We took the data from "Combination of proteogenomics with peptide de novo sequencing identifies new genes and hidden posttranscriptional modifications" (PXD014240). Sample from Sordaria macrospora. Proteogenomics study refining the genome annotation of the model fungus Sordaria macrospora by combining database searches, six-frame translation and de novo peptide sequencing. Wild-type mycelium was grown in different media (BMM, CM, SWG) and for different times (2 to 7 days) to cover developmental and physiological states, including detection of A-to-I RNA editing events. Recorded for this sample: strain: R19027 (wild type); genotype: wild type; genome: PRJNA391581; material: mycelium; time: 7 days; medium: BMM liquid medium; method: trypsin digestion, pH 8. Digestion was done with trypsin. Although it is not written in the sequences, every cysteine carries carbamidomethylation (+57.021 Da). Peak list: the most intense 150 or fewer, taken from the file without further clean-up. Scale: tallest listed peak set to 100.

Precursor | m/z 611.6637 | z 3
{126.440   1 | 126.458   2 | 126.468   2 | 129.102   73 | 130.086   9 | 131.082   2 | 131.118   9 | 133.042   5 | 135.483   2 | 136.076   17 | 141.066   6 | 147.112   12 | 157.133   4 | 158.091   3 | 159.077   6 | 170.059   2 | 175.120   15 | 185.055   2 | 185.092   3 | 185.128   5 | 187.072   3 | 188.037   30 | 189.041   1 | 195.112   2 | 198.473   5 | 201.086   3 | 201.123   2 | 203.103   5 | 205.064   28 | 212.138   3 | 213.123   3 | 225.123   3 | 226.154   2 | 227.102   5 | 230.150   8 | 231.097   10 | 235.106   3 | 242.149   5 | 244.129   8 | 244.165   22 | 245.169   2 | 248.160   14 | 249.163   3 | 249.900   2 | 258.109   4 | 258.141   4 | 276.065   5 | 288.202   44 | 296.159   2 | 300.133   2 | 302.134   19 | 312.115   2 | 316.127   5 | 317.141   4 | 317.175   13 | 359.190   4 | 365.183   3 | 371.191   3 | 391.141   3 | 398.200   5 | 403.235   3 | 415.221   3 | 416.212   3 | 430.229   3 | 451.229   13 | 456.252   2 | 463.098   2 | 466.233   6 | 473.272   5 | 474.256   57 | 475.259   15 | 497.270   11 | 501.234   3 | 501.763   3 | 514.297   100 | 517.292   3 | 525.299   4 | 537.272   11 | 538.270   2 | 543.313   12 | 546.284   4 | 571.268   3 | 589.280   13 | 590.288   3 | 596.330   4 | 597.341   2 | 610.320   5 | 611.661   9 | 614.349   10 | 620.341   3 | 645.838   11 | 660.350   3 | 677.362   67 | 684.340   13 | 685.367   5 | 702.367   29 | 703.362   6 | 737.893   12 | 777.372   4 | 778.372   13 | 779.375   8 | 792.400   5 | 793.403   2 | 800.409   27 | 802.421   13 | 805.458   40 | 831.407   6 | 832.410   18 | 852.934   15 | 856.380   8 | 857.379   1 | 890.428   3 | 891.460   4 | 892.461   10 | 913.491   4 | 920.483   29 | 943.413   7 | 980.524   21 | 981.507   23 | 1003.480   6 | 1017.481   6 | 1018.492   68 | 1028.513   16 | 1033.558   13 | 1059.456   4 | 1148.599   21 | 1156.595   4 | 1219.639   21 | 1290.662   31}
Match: KTEAIAADLDKYPELR
Estimated confidence: 99%
Molecular formula: C81H133N21O27; Calculated mass: 1831.9680 Da; Share of listed intensity explained: 49%; Bond coverage: 14 of 15; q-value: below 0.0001; Protein: BSD domain-containing protein (SMACR_06329, A0A8S8ZWI4); Protein positions: 276-291; Protein's organism: Sordaria macrospora; Neutral mass: 1831.969 Da; Residues whose order the peaks leave open: P13-E14
Assignments: y1 = 175.12; y2 = 288.20; y4 = 514.30; y5 = 677.36; y6 = 805.46; y6^2+ = 403.24; y7 = 920.48; y8 = 1033.56; y8^2+ = 517.29; y9 = 1148.60; y10 = 1219.64; y11 = 1290.66; y11^2+ = 645.84; y12^2+ = 702.37; y13^2+ = 737.89; y14^2+ = 802.42; y15^2+ = 852.93; b2 = 230.15; b3 = 359.19; b4 = 430.23; b5 = 543.31; b6 = 614.35; b8 = 800.41; b9 = 913.49; b10 = 1028.51; b12^2+ = 660.35; y1-NH3 = 158.09; y4-NH3 = 497.27; b2-H2O = 212.14; b2-NH3 = 213.12; b5-H2O = 525.30; b6-H2O = 596.33; precursor^3+ = 611.66; internal AI-CO = 157.13; internal AI = 185.13; internal AD = 187.07; internal EA = 201.09; internal TE-CO = 203.10; internal PE = 227.10; internal TE = 231.10; internal DK = 244.13; internal AAD = 258.11; internal TEA = 302.13; internal IAAD = 371.19; internal TEAI = 415.22; imm. Y = 136.08
Further peaks fit a co-eluting peptide: ASGTVVVCDSGDFATM[Oxidation]AK, 3+, precursor 611.28. Ions: y1 = 147.11; b2 = 159.08; y3 = 365.18; b5 = 416.21; y4 = 466.23; y5 = 537.27; y6 = 684.34; y8 = 856.38; y9 = 943.41